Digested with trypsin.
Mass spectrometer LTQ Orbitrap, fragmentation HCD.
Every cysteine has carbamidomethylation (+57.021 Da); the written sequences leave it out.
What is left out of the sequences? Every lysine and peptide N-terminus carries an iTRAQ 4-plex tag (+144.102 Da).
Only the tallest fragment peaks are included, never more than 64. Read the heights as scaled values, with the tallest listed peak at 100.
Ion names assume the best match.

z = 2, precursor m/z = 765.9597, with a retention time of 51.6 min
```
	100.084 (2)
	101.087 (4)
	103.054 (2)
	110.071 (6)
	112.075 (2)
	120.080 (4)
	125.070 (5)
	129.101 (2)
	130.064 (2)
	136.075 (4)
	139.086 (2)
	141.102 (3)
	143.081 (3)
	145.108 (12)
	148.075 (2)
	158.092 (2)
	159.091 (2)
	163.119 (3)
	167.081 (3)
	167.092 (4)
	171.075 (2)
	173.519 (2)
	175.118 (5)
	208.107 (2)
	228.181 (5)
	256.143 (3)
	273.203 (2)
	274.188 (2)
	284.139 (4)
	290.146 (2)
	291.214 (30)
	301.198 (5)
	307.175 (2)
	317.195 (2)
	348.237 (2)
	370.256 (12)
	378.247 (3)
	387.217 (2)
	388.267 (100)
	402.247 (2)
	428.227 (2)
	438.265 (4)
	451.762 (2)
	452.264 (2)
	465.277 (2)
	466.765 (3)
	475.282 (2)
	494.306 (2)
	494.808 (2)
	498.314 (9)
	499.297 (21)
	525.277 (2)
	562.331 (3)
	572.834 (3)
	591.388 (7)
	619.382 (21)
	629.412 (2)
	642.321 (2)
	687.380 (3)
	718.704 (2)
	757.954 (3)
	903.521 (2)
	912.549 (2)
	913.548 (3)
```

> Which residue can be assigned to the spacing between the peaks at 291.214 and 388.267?
The residue mass of proline (P) is 97.053, which matches the gap of 97.053.

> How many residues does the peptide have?
The peptide has 9 residues.

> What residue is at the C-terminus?
K, that is, lysine.

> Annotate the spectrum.
291.214: y1
388.267: y2
629.412: y4
912.549: y6
619.382: b3
451.762: b5^2+
273.203: y1-H2O
274.188: y1-NH3
370.256: y2-H2O
498.314: y3-H2O
499.297: y3-NH3
591.388: a3
256.143: int(PW-CO)
284.139: int(PW)
428.227: int(WIQ)
525.277: int(PWIQ)
687.380: int(MKPW)
159.091: Imm-W
145.108: whole tag

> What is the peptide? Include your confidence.
AMKPWIQPK (confidence 90%)

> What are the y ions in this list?
y1, y2, y4 and y6.

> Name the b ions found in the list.
b3 and b5.